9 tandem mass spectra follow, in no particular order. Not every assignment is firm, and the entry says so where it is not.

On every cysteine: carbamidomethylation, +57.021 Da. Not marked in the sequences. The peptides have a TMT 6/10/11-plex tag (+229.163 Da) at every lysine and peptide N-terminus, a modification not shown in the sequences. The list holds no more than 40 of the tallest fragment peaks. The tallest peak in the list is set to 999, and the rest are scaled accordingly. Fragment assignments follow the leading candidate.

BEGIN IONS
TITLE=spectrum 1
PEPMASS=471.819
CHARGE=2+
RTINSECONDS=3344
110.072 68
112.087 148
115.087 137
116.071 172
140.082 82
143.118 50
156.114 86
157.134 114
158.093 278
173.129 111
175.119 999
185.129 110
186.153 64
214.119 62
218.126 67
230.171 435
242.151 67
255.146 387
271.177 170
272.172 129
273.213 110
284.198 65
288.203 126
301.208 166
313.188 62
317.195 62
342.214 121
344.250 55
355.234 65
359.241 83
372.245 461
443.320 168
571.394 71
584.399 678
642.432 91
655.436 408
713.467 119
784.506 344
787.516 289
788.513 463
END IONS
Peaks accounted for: y1 = 175.12, y2 = 288.20, y3 = 359.24, y5 = 571.39, y6 = 642.43, b1 = 301.21, b2 = 372.25, b4 = 584.40, b5 = 655.44, y1-NH3 = 158.09, y2-NH3 = 271.18, y3-NH3 = 342.21, a1 = 273.21, a2 = 344.25, a3 = 443.32, internal-IA-CO = 157.13, internal-IA = 185.13, internal-AVI = 284.20, internal-AVIA = 355.23, imm. R-NH3 = 112.09, cleaved tag = 230.17
Proposed sequence: AAVIALR (confidence 70%)
Precursor neutral mass: 941.623 Da

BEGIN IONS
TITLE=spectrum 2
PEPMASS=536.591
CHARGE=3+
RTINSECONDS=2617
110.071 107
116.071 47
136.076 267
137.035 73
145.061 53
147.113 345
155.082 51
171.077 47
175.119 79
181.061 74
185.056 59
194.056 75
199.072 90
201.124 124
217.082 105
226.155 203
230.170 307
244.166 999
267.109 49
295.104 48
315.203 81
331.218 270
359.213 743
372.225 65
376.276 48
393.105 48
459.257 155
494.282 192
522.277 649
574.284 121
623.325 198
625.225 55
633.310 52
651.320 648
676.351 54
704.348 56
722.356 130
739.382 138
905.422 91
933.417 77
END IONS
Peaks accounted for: none made
Proposed sequence: no peptide assigned
Precursor neutral mass: 1606.751 Da

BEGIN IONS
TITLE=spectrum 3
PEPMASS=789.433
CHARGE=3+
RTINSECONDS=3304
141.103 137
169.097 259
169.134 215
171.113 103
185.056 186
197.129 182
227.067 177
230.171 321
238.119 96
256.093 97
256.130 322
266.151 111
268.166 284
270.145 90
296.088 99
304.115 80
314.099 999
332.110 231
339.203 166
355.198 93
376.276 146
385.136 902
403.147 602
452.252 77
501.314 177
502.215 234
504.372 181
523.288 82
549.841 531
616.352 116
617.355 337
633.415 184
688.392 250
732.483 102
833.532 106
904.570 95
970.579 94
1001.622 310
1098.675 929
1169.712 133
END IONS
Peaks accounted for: none made
Proposed sequence: unassigned
Precursor neutral mass: 2365.277 Da

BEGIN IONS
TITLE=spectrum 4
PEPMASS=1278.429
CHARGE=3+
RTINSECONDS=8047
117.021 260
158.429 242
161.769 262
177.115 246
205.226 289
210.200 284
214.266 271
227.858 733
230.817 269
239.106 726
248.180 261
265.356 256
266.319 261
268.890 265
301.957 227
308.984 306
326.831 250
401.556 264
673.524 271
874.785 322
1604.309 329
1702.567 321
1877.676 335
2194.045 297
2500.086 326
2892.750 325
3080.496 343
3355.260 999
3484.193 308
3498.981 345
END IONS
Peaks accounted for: none made
Proposed sequence: unknown
Precursor neutral mass: 3832.265 Da

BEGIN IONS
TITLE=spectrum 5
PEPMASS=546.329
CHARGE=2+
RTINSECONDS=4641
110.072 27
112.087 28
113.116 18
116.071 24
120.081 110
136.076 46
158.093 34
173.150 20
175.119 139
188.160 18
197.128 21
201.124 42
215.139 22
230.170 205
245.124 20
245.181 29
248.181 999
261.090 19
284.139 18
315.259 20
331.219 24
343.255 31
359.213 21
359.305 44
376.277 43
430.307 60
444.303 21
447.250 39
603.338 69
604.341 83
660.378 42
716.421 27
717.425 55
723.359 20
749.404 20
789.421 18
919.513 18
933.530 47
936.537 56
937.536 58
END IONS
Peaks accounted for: y1 = 175.12, b1 = 343.26, b3 = 603.34, b4 = 716.42, y1-NH3 = 158.09, y2-NH3 = 245.12, a1 = 315.26, imm. R-NH3 = 112.09, cleaved tag = 230.17, b3 isotope = 604.34, b4 isotope = 717.43
Proposed sequence: LMEILSR at M+1 (confidence 40%); or TLCIISR (confidence 25%)
The fragments do not clearly separate these candidates.
Precursor neutral mass: 1090.643 Da (M+1 peak)

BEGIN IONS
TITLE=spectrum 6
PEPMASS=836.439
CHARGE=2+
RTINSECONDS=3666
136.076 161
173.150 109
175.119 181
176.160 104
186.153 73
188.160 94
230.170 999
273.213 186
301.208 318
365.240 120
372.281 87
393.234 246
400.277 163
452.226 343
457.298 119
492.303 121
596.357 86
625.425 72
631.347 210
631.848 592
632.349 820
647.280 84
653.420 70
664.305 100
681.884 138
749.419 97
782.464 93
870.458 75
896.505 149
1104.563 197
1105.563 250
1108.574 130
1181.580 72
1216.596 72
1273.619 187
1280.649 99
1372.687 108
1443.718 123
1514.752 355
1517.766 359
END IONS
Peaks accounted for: none made
Proposed sequence: no confident match
Precursor neutral mass: 1670.863 Da

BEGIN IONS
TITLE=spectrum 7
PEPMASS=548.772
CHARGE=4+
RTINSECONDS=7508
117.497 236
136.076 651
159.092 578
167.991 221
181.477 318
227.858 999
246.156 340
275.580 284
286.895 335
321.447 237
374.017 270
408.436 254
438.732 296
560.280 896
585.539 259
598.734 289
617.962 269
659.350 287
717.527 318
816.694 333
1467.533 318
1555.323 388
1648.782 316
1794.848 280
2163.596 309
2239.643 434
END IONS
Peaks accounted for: none made
Proposed sequence: no confident match
Precursor neutral mass: 2191.059 Da

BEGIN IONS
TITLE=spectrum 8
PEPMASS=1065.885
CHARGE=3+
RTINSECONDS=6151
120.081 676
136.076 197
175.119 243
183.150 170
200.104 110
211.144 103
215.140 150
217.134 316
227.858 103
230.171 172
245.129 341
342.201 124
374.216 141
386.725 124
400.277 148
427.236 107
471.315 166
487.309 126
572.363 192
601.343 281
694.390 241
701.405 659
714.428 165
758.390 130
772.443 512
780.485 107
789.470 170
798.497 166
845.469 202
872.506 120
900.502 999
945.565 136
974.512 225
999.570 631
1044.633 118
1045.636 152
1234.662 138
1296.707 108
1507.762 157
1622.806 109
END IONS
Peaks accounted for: y1 = 175.12, y4 = 374.22, y7 = 601.34, y8 = 714.43, y9 = 845.47, y10 = 974.51, y12 = 1234.66, y15 = 1507.76, b2 = 400.28, b3 = 471.32, b4 = 572.36, b5 = 701.41, b6 = 772.44, b7 = 900.50, b8 = 999.57, a7 = 872.51, internal-AQ = 200.10, internal-PF-CO = 217.13, internal-PF = 245.13, imm. F = 120.08, cleaved tag = 230.17
Proposed sequence: AVATEAQVPFLSMNGSEFIEMIGGLGAAR (confidence 99%)
Elemental formula: C138[13C]4H228N35[15N]O43S2
Explained intensity: 71%
Organism: Drosophila melanogaster
Precursor neutral mass: 3194.633 Da
Stretches of unproven order: A1-V2, P9-N14, G15-E17, F18-I19, G23-L25, G26-A28

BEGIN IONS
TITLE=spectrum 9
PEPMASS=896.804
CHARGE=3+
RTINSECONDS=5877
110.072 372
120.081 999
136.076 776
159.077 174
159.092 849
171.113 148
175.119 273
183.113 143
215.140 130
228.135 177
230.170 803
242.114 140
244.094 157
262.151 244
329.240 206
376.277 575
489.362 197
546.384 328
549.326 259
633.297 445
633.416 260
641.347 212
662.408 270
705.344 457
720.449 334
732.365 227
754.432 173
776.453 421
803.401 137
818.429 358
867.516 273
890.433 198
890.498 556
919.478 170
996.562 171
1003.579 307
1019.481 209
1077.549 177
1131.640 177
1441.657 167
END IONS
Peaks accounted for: y1 = 376.28, y2 = 489.36, y3 = 546.38, y4 = 633.42, y5 = 720.45, y6 = 867.52, y7 = 996.56, b1 = 329.24, b3 = 549.33, b4 = 662.41, b5 = 776.45, b6 = 890.50, b7 = 1003.58, b8 = 1131.64, internal-GL = 171.11, internal-LN = 228.14, imm. F = 120.08, imm. Y = 136.08, cleaved tag = 230.17
Proposed sequence: VYGLNNIQADEM(+15.99)VEFSSGLK (confidence 99%)
Elemental formula: C113[13C]8H192N26[15N]2O38S
Explained intensity: 57%
Organism: Drosophila melanogaster
Precursor neutral mass: 2687.390 Da
Stretches of unproven order: Y2-G3, A9-V13

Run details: Biological source: Drosophila melanogaster. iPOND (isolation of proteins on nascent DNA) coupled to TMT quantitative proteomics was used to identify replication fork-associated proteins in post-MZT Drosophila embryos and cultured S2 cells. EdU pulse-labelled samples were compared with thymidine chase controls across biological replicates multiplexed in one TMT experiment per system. Conditions of this sample: extract: iPOND streptavidin pull-down of EdU-labelled nascent chromatin; multiplexed conditions: EdU pulse and thymidine chase replicates. The protease used was trypsin. Precursor fragmentation: HCD.